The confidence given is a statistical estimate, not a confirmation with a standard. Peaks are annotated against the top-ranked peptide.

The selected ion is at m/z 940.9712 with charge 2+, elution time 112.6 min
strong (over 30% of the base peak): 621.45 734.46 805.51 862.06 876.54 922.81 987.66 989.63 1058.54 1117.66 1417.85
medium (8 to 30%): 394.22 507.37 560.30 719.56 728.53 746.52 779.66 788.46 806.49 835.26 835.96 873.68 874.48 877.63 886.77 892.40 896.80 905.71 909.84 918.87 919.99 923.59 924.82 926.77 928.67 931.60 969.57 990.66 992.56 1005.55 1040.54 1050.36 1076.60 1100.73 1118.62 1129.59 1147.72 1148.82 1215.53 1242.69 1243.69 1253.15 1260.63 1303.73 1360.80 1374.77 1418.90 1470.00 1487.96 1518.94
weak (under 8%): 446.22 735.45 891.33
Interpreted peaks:
394.22  y3
507.37  y4
621.45  y5
734.46  y6
805.51  y7
876.54  y8
989.63  y9
1117.66  y10
1303.73  y11
1360.80  y12
1417.85  y13
1518.94  y14
862.06  y16(2+)
892.40  b9
1005.55  b10
1076.60  b11
1147.72  b12
1260.63  b13
1374.77  b14
1487.96  b15
446.22  b5-18
560.30  b7-18
874.48  b9-18
1058.54  b11-18
1129.59  b12-18
1242.69  b13-18
788.46  y7-17 or y15(2+)
735.45  y6 M+1
806.49  y7 M+1
877.63  y8 M+1
990.66  y9 M+1
1118.62  y10 M+1
1148.82  b12 M+1
1418.90  y13 M+1
Match: TGFGTGGWQLAALNIC[+57.0215]SK - 0.99
PTMs: carbamidomethylation on C16
Chemical formula: C83H129N23O25S
Cleavages seen: 13 of 17
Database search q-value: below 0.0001
Protein match: GMP reductase (guaC, A6QGN9)
Order not shown by the fragments: T1-G2, F3-G4, C16-K18

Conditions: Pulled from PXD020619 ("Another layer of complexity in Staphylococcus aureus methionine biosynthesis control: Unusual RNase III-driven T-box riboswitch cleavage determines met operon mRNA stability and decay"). The sample material stems from Staphylococcus aureus subsp. aureus str. Newman. The study examines how a T-box riboswitch and RNase III/RNase J-mediated RNA decay control the methionine biosynthesis operon metICFE-mdh in Staphylococcus aureus. For proteomics, bacteria grown in chemically defined medium without methionine were given methionine and sampled over time, both for label-free protein quantification and for protein half-life determination by a SILAC-style heavy/light arginine and lysine medium switch. Sample conditions: strain: Newman; material: cells; medium: chemically defined medium without methionine; treatment: methionine addition after methionine deprivation; dose: 10 mM methionine; time: 60 min after methionine addition; method: Orbitrap Elite, label-free. Digestion: trypsin. Ions fragmented via CID. Low-resolution MS/MS; allow 0.5 m/z on fragment masses.